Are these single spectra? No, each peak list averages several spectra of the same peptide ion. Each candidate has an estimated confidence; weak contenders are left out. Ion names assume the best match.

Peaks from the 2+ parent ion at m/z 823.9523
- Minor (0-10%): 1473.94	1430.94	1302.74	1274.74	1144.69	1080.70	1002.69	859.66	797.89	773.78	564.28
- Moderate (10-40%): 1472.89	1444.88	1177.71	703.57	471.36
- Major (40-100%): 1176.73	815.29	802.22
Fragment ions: {"y7": 703.57, "y9": 859.66, "y12": 1176.73, "y15^2": 773.78, "b4": 471.36, "b11": 1144.69, "b13": 1302.74, "b15": 1472.89, "a13": 1274.74, "a15": 1444.88, "precursor-H2O^2": 815.29, "y12 iso1": 1177.71, "b15 iso1": 1473.94}
Putative peptide: TVNRPYGGVLSGTAVR - 0.99
Modifications: none
Molecular formula: C71H119N23O22
Residues whose order the peaks leave open: V2-R4, P5-G7, G8-V9, L10-S11, G12-T13, A14-V15

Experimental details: Organism(s): Zea mays. Fragmentation by HCD. Low-resolution MS/MS; allow 0.5 m/z on fragment masses.